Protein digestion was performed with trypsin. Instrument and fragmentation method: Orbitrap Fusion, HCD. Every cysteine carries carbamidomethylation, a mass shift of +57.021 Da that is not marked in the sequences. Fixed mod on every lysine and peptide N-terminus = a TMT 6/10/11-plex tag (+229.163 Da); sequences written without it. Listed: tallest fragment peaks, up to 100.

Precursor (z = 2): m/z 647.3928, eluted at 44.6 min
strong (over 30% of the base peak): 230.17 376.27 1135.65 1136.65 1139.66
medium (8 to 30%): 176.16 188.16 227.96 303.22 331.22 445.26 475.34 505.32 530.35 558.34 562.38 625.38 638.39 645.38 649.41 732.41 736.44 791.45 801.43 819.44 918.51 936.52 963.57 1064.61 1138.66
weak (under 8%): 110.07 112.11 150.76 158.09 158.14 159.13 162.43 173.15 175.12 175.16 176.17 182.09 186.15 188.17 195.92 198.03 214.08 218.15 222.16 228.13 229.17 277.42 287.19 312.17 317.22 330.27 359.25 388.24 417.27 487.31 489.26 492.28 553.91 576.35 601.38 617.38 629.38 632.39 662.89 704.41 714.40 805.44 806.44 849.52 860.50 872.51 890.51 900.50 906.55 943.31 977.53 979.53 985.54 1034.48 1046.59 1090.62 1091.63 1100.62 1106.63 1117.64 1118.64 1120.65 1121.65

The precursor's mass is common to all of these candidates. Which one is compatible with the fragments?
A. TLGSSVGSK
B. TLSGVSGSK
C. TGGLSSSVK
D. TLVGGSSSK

The answer is C.

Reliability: almost certain
Fragment assignments: {"internal GGL": 228.13, "intact tag": 230.17, "a1": 303.22, "b1": 331.22, "y1-17": 359.25, "y1": 376.27, "b2": 388.24, "a3": 417.27, "b3": 445.26, "y2": 475.34, "a4": 530.35, "b4": 558.34, "y3": 562.38, "a5": 617.38, "y4-17": 632.39, "precursor-18^2": 638.39, "b5": 645.38, "y4": 649.41, "a6": 704.41, "b6-18": 714.40, "b6": 732.41, "y5": 736.44, "a7": 791.45, "b7-18": 801.43, "b7": 819.44, "y6": 849.52, "a8": 890.51, "b8-18": 900.50, "y7": 906.55, "b8": 918.51, "y8": 963.57}